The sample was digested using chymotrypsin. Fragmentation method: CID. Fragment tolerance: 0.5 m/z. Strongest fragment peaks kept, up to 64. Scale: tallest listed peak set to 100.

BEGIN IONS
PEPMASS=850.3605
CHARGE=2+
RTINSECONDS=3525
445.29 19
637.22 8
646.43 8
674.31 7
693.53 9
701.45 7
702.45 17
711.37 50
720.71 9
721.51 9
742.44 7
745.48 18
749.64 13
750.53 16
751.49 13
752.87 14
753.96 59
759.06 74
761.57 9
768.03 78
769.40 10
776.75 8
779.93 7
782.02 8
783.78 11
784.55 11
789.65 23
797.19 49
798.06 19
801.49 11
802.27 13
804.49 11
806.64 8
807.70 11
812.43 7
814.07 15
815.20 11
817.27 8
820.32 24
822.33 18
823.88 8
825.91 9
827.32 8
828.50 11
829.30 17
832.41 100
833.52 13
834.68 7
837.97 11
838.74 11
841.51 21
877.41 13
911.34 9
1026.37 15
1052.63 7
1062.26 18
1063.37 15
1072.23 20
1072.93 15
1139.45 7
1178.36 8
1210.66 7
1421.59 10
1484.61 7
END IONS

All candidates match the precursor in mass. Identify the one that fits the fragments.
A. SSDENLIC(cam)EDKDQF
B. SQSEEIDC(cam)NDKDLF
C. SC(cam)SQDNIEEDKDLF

Choice B (SQSEEIDC(cam)NDKDLF). b and y ions matched: 4 for A, 15 for B and 7 for C.

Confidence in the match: very high, 99%
What each peak is: y_5 637.22 | a_6 646.43 | b_6 674.31 | b_12^2 711.37 | b_13^2 768.03 | parent-H2O^2 841.51 | y_7 911.34 | y_8 1026.37 | y_9 1139.45 | b_10 1178.36 | b_12 1421.59 | y_12 1484.61